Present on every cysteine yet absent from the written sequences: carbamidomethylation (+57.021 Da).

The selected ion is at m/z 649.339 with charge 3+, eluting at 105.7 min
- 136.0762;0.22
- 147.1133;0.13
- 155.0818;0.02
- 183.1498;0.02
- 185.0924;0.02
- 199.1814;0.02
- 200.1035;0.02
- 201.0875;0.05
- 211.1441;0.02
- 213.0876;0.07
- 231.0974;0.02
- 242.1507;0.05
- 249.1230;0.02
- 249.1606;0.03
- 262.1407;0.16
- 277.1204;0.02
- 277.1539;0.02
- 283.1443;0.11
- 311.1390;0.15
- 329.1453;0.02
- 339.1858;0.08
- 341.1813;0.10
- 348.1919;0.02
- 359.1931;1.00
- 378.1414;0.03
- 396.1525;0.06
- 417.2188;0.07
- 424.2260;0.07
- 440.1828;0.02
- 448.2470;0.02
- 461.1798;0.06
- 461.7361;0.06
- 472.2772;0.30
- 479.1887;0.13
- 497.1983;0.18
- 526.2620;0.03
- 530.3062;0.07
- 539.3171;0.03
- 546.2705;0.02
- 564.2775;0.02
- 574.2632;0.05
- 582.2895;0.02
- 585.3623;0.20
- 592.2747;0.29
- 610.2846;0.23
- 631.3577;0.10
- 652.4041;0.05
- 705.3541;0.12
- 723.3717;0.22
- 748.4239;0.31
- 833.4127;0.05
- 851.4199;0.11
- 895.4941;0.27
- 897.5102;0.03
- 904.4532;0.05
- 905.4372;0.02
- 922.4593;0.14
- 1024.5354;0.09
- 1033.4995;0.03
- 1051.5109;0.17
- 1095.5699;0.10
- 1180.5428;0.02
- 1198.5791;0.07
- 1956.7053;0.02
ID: EEHTIIQAEFYLLPDK, very strong
PTMs: none
Molecular formula: C90H136N20O28
Monoisotopic mass: 1944.9833 Da
Share of listed intensity explained: 89%
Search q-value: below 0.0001
Precursor neutral mass: 1944.995 Da
Stretches of unproven order: E1-H3
Annotation: y1 (147.1133) | y2 (262.1407) | y3 (359.1931) | y4 (472.2772) | y5 (585.3623) | y6 (748.4239) | y7 (895.4941) | y7++ (448.2470) | y8 (1024.5354) | y9 (1095.5699) | b3 (396.1525) | b4 (497.1983) | b5 (610.2846) | b6 (723.3717) | b7 (851.4199) | b8 (922.4593) | b8++ (461.7361) | b9 (1051.5109) | b9++ (526.2620) | b10 (1198.5791) | y3-H2O (341.1813) | b3-H2O (378.1414) | b4-H2O (479.1887) | b5-H2O (592.2747) | b6-H2O (705.3541) | b7-H2O (833.4127) | b8-H2O (904.4532) | b8-NH3 (905.4372) | b9-H2O (1033.4995) | a2 (231.0974) | a5 (582.2895) | LP-CO internal (183.1498) | PD-CO internal (185.0924) | QA internal (200.1035) | AE internal (201.0875) | LP internal (211.1441) | PD internal (213.0876) | IQ internal (242.1507) | EF-CO internal (249.1230) | YL-CO internal (249.1606) | EF internal (277.1204) | YL internal (277.1539) | FY-CO internal (283.1443) | FY internal (311.1390) | QAE internal (329.1453) | FYL internal (424.2260) | EFY internal (440.1828) | immonium Y (136.0762)

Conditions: Source species: Mus musculus. Sample details: strain: A20; tumor type: B cell lymphoma; extract: membrane-enriched fraction. Proteins were proteolysed with trypsin. Precursors were fragmented using HCD; instrument: Q Exactive.